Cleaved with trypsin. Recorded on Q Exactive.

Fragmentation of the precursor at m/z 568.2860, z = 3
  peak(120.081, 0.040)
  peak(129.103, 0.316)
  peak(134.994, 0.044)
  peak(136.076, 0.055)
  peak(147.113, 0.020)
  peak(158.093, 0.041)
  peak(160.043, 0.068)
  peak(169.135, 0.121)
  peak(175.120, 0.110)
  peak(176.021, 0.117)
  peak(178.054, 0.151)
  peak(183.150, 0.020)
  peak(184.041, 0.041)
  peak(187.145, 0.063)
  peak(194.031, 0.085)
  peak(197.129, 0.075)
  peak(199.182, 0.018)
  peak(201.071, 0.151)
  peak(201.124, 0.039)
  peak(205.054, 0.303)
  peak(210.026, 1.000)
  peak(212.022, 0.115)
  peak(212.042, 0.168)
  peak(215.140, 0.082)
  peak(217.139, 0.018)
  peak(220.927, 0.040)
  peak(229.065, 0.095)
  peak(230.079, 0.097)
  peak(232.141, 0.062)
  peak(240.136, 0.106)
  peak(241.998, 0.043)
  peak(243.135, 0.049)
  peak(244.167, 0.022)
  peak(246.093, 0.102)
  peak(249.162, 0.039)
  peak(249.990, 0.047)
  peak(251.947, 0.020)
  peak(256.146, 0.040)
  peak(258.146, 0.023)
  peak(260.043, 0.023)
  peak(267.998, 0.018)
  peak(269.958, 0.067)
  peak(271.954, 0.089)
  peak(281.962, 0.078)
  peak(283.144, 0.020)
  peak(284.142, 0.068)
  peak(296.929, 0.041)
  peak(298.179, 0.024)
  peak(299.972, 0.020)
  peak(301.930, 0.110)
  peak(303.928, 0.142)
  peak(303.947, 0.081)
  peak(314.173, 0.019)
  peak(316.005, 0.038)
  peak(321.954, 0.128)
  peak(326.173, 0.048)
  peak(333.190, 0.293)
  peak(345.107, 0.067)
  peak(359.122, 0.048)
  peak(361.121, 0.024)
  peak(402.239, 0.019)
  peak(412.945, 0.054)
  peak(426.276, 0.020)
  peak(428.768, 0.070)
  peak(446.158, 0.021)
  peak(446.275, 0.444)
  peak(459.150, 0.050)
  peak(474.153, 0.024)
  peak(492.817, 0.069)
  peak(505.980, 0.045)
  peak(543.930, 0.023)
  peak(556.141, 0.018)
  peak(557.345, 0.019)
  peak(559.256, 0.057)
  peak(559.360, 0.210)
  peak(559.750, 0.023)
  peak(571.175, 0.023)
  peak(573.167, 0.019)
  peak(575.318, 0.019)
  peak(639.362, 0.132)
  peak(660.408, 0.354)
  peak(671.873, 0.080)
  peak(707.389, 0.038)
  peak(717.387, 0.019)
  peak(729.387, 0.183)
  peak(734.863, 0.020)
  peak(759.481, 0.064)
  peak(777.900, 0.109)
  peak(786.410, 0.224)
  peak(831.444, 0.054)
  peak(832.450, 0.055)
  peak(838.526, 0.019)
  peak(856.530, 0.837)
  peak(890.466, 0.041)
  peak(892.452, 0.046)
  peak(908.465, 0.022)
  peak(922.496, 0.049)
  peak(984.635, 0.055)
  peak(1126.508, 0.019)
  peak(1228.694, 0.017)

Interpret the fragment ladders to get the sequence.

Precursor: m/z 568.2860; charge: 3+; neutral mass: 1701.836 Da.

y series, C-terminal residue first, counted from water plus a proton (19.018):
y1 175.120: +156.102 = R
y2 232.141: +57.021 = G
y3 333.190: +101.049 = T
y4 446.275: +113.085 = L/I
y5 559.360: +113.085 = L/I
y6 660.408: +101.048 = T
y7 759.481: +99.073 = V
y8 856.530: +97.049 = P
y9 984.635: +128.105 = K
y11 1228.694: +244.059 = maybe D + E; order not shown
The gap from the last y ion to the whole peptide (MH+) is 474.15, which corresponds to a gap that this step does not resolve

Start at 1.007 (a proton) and follow the b series from the N-terminus:
b2 246.093: +245.086 = maybe M + N; order not shown
b3 361.121: +115.028 = D

b 361.121 plus y 1228.694 differs from the neutral mass plus two protons by 114.04 = N

The steps fix <gap 245.086>DN<gap 244.059>KPVTLLTGR, where a mass stands for residues that they leave open. Read L as L or I.

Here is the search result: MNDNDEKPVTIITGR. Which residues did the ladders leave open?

245.086: MN, 245.083 by calculation
244.059: DE, 244.070 by calculation
The whole peptide comes to 1701.836 Da, against 1701.836 measured.

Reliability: 0.99
Annotated peaks: 158.093: y1-NH3; 175.120: y1; 229.065: b2-NH3; 232.141: y2; 246.093: b2; 298.179: internal PVT; 333.190: y3; 345.107: internal DND; 359.122: internal NDE; 361.121: b3; 426.276: internal KPVT; 428.768: y8++; 446.275: y4; 459.150: internal NDND; 474.153: internal DNDE; 492.817: y9++; 559.360: y5; 573.167: b5-NH3; 660.408: y6; 671.873: y12++; 729.387: y13++; 759.481: y7; 777.900: y14-NH3++; 786.410: y14++; 838.526: y8-H2O; 856.530: y8; 984.635: y9; 1228.694: y11